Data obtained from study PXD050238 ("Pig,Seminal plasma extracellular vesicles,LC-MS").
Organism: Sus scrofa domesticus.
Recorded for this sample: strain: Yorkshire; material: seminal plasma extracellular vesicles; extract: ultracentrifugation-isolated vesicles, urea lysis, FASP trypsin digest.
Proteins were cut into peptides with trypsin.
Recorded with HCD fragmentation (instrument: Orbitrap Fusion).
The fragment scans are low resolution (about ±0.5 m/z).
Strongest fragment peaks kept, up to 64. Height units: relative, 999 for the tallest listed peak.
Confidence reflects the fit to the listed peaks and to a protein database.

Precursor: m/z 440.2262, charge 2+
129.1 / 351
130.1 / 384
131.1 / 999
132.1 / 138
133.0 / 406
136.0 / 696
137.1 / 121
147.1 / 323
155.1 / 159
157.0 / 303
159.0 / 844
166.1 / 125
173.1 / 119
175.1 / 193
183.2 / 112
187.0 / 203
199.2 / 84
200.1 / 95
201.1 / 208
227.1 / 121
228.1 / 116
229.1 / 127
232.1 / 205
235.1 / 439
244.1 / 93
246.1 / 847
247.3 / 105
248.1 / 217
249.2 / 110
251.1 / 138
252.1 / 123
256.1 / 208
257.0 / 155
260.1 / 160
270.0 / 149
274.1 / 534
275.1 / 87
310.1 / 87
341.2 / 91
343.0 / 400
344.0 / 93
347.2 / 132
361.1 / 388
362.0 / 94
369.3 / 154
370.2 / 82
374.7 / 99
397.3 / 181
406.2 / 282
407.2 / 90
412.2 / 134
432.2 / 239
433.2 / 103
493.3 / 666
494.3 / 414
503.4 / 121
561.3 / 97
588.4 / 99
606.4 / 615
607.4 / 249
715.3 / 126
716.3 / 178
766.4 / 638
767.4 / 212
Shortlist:
1. LC[+57.0215]LSC[+57.0215]VK 0.99
Modified residues: carbamidomethylation on C2 and carbamidomethylation on C5
Formula: C36H66N10O11S2
Theoretical neutral mass: 878.4354 Da
Precursor error: +2.8 ppm
Matched intensity: 33%
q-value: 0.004
Observed mass: 878.438 Da
Fragment annotation:
ion	m/z
y(1)-H2O	129.1
y(1)	147.1
y(2)-NH3	229.1
y(2) or a(2)	246.1
b(2)-H2O	256.1
b(2)	274.1
y(3)	406.2
y(3) isotope	407.2
y(4)	493.3
y(5)	606.4
y(5) isotope	607.4
b(6)-H2O	715.3
y(6)	766.4
y(6) isotope	767.4